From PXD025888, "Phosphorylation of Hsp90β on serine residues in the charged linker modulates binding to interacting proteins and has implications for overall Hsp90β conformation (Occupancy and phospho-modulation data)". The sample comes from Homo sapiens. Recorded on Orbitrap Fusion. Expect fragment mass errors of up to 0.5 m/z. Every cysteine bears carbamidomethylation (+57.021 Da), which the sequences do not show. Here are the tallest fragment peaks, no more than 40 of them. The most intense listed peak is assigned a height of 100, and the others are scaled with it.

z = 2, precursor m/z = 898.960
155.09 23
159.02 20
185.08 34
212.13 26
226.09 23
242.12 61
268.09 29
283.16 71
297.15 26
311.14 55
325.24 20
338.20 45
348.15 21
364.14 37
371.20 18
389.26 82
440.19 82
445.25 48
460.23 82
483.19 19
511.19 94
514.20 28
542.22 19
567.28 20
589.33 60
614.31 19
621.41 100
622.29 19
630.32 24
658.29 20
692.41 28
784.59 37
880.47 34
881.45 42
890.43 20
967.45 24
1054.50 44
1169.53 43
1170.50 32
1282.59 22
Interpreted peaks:
- 155.09: y1 +K[Label:13C(6)15N(2)]
- 325.24: y3 +LG
- 621.41: y6 +PAQ
- 692.41: y7 +A
- 880.47: y9 +ST
- 967.45: y10 +S
- 1054.50: y11 +S
- 1169.53: y12 +D
- 1282.59: y13 +L
- 784.59: y16(2+) +PST
- 159.02: b2 +SA
- 212.13: y2 or b3-H2O
- 622.29: y6 13C
- 1170.50: y12 13C
Best candidate: SAAPSTLDSSSTAPAQLGK[Label:13C(6)15N(2)]
How sure: confident, 99%
Modified residues: a heavy SILAC label on K19
Source protein: Signal recognition particle receptor subunit beta (SRPRB, Q9Y5M8)
Protein positions: 209-227
Protein's organism: Homo sapiens
Precursor neutral mass: 1795.905 Da
Order not shown by the fragments: S1-A2, P4-T6, S11-T12, P14-Q16, L17-G18